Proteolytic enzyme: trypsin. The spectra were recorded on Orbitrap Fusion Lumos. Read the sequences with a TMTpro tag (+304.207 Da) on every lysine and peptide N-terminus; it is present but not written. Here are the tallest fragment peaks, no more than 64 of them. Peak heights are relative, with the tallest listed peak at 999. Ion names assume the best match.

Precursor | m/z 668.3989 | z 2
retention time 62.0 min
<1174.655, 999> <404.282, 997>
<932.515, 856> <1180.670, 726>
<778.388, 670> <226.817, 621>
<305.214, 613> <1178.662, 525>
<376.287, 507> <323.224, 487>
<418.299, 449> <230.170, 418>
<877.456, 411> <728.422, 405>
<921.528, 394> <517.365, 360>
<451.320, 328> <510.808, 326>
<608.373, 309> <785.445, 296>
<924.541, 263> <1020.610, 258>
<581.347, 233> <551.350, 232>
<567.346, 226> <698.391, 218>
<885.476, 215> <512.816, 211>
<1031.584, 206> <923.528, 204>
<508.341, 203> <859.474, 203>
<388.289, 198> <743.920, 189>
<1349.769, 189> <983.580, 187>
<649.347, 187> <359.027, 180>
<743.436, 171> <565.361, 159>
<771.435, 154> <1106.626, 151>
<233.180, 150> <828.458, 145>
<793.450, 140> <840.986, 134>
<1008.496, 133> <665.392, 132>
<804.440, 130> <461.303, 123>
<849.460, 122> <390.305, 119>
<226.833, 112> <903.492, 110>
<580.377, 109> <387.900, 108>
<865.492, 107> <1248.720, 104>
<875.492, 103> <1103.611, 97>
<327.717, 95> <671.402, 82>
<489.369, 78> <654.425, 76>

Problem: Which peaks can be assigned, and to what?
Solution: 305.21 = whole tag; 376.29 = a1; 404.28 = b1; 451.32 = y1; 461.30 = b2; 508.34 = y2; 580.38 = a3; 608.37 = b3; 665.39 = b4; 671.40 = y3; 728.42 = y4; 828.46 = b5; 875.49 = y5; 885.48 = b6; 932.52 = y6

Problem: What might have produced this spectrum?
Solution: VGFGYGK
Estimated confidence: near certain
Other candidates: none